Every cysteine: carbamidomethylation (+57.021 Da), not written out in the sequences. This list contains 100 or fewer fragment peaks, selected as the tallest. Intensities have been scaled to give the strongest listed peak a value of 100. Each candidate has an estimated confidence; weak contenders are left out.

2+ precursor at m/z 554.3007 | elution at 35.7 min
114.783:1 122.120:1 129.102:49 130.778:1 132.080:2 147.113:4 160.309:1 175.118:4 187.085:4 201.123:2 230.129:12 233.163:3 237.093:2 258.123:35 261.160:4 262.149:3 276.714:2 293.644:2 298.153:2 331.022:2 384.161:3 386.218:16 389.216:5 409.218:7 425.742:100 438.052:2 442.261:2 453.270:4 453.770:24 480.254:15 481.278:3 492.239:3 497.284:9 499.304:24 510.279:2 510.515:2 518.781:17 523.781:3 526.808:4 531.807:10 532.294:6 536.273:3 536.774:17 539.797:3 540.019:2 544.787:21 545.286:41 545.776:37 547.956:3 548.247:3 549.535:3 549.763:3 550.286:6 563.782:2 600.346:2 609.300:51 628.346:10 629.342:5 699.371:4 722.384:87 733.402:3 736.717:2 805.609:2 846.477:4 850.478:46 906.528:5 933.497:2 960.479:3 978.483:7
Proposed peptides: {"AWKLEAFSR": "99%"}
PTMs: none
Formula: C52H78N14O13
Theoretical neutral mass: 1106.5873 Da
Precursor mass error: -0.4 ppm
Intensity explained: 61%
Residues the ladder does not order: none
Fragment annotation: y1 = 175.12, a2 = 230.13, b2 = 258.12, y2 = 262.15, b3 = 386.22, y3 = 409.22, y7^2 = 425.74, y4 = 480.25, b4 = 499.30, y8^2 = 518.78, prec-H2O^2 = 545.29, a5 = 600.35, y5 = 609.30, b5 = 628.35, b6 = 699.37, y6 = 722.38, y7 = 850.48, b8 = 933.50

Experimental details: Recorded for this sample: run type: standard. How were the ions fragmented? By HCD. Sample: chemically synthesised peptides.